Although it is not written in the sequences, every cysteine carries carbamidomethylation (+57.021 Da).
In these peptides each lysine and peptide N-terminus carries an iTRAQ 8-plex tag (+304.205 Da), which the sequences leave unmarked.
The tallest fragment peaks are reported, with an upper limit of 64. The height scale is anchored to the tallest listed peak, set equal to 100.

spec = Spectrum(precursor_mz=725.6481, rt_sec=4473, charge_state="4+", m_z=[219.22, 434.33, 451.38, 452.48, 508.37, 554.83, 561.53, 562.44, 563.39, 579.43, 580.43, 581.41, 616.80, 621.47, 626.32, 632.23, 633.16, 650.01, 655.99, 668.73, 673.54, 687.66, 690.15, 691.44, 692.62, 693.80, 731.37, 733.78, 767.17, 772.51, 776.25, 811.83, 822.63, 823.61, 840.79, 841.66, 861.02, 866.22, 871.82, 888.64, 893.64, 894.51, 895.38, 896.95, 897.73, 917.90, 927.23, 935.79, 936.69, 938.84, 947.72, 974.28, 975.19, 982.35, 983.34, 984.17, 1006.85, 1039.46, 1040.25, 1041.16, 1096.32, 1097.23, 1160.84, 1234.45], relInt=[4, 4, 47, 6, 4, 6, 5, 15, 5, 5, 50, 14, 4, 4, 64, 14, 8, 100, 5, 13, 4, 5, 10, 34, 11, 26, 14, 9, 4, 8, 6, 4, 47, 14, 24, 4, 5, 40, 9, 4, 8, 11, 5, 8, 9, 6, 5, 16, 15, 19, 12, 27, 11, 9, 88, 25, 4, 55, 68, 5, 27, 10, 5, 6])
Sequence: QREEFQQQATELTAIIEEK (high, 99%)
Theoretical neutral mass: 2898.5548 Da; Error: +2.9 ppm; Intensity explained: 55%; Bond coverage: 12 of 18; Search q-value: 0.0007; From protein: Golgin subfamily A member 1 (Golga1, A6JEW1); Location: 492-510; Measured neutral mass: 2898.563 Da; Order not shown by the fragments: R2-Q7, A9-T10
Labelled peaks: 434.33 -> y1-NH3, 451.38 -> y1, 452.48 -> y1 13C, 561.53 -> a2, 580.43 -> y2, 581.41 -> y2 13C, 626.32 -> b7 2+, 690.15 -> b8 2+, 691.44 -> y3-H2O, 692.62 -> y3-H2O 13C, 767.17 -> b10-H2O 2+, 776.25 -> b10 2+, 822.63 -> y4, 823.61 -> y4 13C, 840.79 -> b11 2+, 896.95 -> b12 2+, 935.79 -> y5, 938.84 -> b13-H2O 2+, 947.72 -> b13 2+, 974.28 -> b14-H2O 2+, 983.34 -> b14 2+, 1006.85 -> y6, 1039.46 -> b15 2+, 1096.32 -> b16 2+, 1160.84 -> b17 2+, 1234.45 -> y18 2+

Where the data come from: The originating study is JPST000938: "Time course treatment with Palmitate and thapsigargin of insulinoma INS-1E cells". Species of origin: Rattus rattus. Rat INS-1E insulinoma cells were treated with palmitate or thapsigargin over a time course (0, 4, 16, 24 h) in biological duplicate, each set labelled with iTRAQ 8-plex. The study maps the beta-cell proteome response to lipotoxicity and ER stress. Proteins digested, iTRAQ 8-plex labelled, pooled, fractionated by liquid chromatography (fractions each run separately), analysed by LC-MS/MS on LTQ Orbitrap Velos. Sample details: material: INS-1E insulinoma cells; strain: INS-1E. The protein sample was treated with trypsin for digestion. Precursors were fragmented using CID; instrument: LTQ Orbitrap Velos. Fragment tolerance: 0.5 m/z.